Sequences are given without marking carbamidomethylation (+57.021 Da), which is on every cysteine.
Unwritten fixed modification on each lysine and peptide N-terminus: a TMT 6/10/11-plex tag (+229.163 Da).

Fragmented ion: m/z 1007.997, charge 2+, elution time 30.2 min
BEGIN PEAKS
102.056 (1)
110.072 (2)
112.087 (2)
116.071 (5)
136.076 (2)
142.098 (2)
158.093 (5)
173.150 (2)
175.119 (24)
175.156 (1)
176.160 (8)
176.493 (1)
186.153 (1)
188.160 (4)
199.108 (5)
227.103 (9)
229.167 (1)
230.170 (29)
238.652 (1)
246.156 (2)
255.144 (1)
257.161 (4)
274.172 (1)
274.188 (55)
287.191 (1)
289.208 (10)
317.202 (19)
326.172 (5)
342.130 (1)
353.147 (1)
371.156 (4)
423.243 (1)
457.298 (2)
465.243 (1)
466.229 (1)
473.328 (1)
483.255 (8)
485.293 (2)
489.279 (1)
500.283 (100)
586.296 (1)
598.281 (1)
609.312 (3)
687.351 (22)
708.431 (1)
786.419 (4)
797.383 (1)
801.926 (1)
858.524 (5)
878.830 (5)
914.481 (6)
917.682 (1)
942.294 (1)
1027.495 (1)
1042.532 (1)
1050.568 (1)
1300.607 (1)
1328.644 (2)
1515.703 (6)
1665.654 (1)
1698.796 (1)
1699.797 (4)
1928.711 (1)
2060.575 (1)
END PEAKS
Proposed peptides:
1) SPASDVQQETGADPEVR 99%
Calculated mass: 2013.9806 Da
Explained intensity: 81%
Backbone bonds with an ion: 9 of 16
Source protein: Unconventional myosin-XVIIIa (Myo18a, A0A4Y5WWJ7)
Position in protein: 262-278
Taxon: Mus musculus
Stretches of unproven order: P2-A3, S4-D5, E9-D13, P14-E15
Labelled peaks:
imm. E: 102.06
imm. R-NH3: 112.09
y1-NH3: 158.09
y1: 175.12
PE-CO internal: 199.11
PE internal: 227.10
cleaved tag: 230.17
y2-NH3: 257.16
y2: 274.19
a1: 289.21
b1: 317.20
PEV internal: 326.17
DPE internal: 342.13
PASD internal: 371.16
a3: 457.30
y4-NH3: 483.26
b3: 485.29
y4: 500.28
y5-NH3: 598.28
b5: 687.35
b6: 786.42
b7: 914.48
b8: 1042.53
y12: 1328.64
b13: 1515.70
y16: 1698.80

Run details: The analysed material came from Mus musculus. Digestion of the proteins employed trypsin. Fragmentation by HCD; spectra measured on Q Exactive.